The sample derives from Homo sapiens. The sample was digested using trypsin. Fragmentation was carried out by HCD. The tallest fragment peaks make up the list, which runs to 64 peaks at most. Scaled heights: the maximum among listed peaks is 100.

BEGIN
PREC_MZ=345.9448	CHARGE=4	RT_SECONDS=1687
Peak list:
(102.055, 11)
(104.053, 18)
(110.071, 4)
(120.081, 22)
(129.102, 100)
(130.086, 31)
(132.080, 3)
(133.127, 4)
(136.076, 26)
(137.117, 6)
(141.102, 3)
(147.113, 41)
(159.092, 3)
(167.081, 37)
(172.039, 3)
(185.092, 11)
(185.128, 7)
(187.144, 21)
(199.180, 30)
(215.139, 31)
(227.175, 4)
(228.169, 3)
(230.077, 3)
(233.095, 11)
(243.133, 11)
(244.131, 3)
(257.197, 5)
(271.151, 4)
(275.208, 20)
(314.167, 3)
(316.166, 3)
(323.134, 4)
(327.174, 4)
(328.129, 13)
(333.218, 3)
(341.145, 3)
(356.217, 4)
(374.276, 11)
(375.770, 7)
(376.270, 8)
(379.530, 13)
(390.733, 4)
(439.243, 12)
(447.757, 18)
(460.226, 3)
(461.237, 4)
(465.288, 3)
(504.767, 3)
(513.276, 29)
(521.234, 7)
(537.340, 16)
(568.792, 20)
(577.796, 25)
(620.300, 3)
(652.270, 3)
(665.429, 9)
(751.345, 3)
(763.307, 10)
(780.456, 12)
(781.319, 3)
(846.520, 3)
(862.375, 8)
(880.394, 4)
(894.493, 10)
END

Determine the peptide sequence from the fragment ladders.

The precursor's neutral mass is 1379.750 Da, given m/z 345.9448 and charge 4+.

Beginning at water plus a proton (19.018), read the y ions from the C-terminus:
y1 147.113: +128.095 = K
y2 275.208: +128.095 = K
y3 374.276: +99.068 = V
y4 537.340: +163.064 = Y
y5 665.429: +128.089 = K
y6 780.456: +115.027 = D
y7 894.493: +114.037 = N
What is left from the last y ion to MH+: 486.26 = an unread stretch

Beginning at a proton (1.007), read the b ions from the N-terminus:
b2 227.175: +226.168 = maybe L/I + L/I
b3 356.217: +129.042 = E

b 356.217 plus y 894.493 differs from the neutral mass plus two protons by 131.05 = M

Reading, N- to C-terminus: [226.168]EMNDKYVKK (unresolved stretches are given as masses).

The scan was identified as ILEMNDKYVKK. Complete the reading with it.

- IL: calculated 226.168, observed 226.168
Whole peptide: calculated 1379.748 Da, measured 1379.750.

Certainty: almost certain, 99%
Peak assignments:
y1 147.113
y2 275.208
y3 374.276
y4 537.340
y5 665.429
y5++ 333.218
y6 780.456
y6++ 390.733
y7 894.493
y7++ 447.757
y8++ 513.276
y9++ 577.796
b2 227.175
b3 356.217
y1-H2O 129.102
y1-NH3 130.086
y2-H2O 257.197
y7-NH3++ 439.243
y8-NH3++ 504.767
y9-H2O++ 568.792
a2 199.180
int. LE-CO 215.139
int. VK 228.169
int. ND 230.077
int. LE 243.133
int. DK 244.131
int. NDKY 521.234
imm(E) 102.055
imm(M) 104.053
imm(Y) 136.076